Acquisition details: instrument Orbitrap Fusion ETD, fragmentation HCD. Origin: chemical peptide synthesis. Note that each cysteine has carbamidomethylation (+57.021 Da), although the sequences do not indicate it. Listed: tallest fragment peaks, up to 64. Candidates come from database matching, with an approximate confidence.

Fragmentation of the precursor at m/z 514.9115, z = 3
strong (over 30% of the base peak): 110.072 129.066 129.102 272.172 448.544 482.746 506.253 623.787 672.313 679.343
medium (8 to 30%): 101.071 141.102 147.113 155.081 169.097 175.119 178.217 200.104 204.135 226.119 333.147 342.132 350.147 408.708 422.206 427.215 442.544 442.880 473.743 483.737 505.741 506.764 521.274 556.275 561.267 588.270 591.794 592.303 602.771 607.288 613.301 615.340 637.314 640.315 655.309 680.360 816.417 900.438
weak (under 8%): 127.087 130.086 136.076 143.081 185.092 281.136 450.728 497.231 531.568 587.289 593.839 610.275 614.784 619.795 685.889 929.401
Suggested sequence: GAAPAGCAAHSAVAM[+15.9949]GK
How sure: 99%
Other contenders: none close
Modified residues: oxidation on M15
Explained intensity: 55%
Backbone bonds with an ion: 11 of 16
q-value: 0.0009
Measured neutral mass: 1541.713 Da
Termini: one end was not made by the enzyme
Stretches of unproven order: G1-A2, G6-A9, A14-M15
Identified fragments: y1 (147.113); y2 (204.135); y4 (422.206); y5 (521.274); y6 (592.303); y7 (679.343); y8 (816.417); y8^2 (408.708); y12^2 (588.270); y13^2 (623.787); y14^2 (672.313); y14^3 (448.544); b2 (129.066); b3 (200.104); b13^2 (561.267); y1-H2O (129.102); y1-NH3 (130.086); y7-CH4SO (615.340); y12-CH4SO^2 (556.275); y13-CH4SO^2 (591.794); y13-H2O^2 (614.784); y14-CH4SO^2 (640.315); a2 (101.071); internal PAG (226.119); imm(H) (110.072)